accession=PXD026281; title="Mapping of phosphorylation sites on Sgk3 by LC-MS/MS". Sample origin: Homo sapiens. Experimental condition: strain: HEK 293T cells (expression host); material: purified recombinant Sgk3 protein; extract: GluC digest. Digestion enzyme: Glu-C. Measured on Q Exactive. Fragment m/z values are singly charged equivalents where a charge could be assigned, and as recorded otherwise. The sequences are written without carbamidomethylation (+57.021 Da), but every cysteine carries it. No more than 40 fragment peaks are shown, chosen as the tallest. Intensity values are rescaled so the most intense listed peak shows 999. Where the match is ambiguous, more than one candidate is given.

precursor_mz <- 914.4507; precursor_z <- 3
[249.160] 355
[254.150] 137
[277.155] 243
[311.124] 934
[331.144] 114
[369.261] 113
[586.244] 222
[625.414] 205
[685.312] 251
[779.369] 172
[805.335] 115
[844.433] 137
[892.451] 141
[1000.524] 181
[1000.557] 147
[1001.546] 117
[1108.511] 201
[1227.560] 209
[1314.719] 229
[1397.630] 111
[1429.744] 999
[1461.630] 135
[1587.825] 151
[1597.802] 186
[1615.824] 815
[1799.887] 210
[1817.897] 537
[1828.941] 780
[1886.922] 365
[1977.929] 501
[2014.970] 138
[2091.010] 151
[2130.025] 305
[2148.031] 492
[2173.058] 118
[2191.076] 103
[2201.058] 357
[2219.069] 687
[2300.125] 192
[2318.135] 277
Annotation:
y2 +YE	311.124
b3 +VIR	369.261
b5 +KQ	625.414
b8 +PYD	1000.557
b11 +NTV	1314.719
b12 +D	1429.744
b13 +W	1615.824
b14 +W[+15.9949]	1817.897
b15 +C	1977.929
b16 +L	2091.010
b17 +G	2148.031
b18 +A	2219.069
b19 +V	2318.135
y9-H2O	1108.511
b13-H2O	1597.802
b14-H2O	1799.887
b17-H2O	2130.025
b18-H2O	2201.058
b19-H2O	2300.125
a13	1587.825
a18	2191.076
LY-CO internal	249.160
LY internal	277.155
CLG internal	331.144
Likeliest peptide: VIRKQPYDNTVDWW[+15.9949]CLGAVLYE
Estimated confidence: 0.85
Mods: oxidation on W14
Chemical formula: C126H185N31O36S
Mass error: -0.6 ppm
Share of listed intensity explained: 72%
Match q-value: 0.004
Protein: Serine/threonine-protein kinase Sgk3 (SGK3, Q96BR1)
Species: Homo sapiens
Precursor neutral mass: 2740.330 Da